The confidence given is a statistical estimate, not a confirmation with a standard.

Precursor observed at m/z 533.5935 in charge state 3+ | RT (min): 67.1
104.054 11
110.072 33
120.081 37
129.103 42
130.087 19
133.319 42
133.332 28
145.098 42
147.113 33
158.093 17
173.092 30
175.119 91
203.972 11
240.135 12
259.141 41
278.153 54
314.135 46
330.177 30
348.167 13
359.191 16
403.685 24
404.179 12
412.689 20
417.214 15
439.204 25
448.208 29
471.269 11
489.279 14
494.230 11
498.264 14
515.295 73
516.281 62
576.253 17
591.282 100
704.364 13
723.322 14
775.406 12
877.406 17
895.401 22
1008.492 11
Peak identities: [(147.113, "y1 +K"), (278.153, "y2 +M"), (494.230, "y4 +TD"), (591.282, "y5 +P"), (704.364, "y6 +L"), (775.406, "y7 +A"), (173.092, "b2 +TA"), (576.253, "b5 +EHH"), (723.322, "b6 +F"), (412.689, "b7 2+ +T"), (895.401, "b8 +A"), (448.208, "b8 2+"), (1008.492, "b9 +L"), (129.103, "y1-H2O"), (130.087, "y1-NH3"), (403.685, "b7-H2O 2+"), (439.204, "b8-H2O 2+"), (145.098, "a2"), (314.135, "internal PTD"), (104.054, "Imm-M"), (110.072, "Imm-H"), (120.081, "Imm-F")]
Rank 1: TAEHHFTALPTDMK
Match confidence: secure
Alternatives: none
Molecular formula: C70H107N19O22S
Explained intensity: 55%
Cleavages seen: 9 of 13
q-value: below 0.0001
Protein's organism: Homo sapiens

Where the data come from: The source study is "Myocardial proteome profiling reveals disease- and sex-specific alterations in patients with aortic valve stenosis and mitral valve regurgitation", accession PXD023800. Taxonomy: Homo sapiens. Sample details: run type: pooled QC; method: Q Exactive HF-X, label-free data-dependent acquisition, unfractionated. The peptides result from digestion with trypsin. Dissociation method: HCD.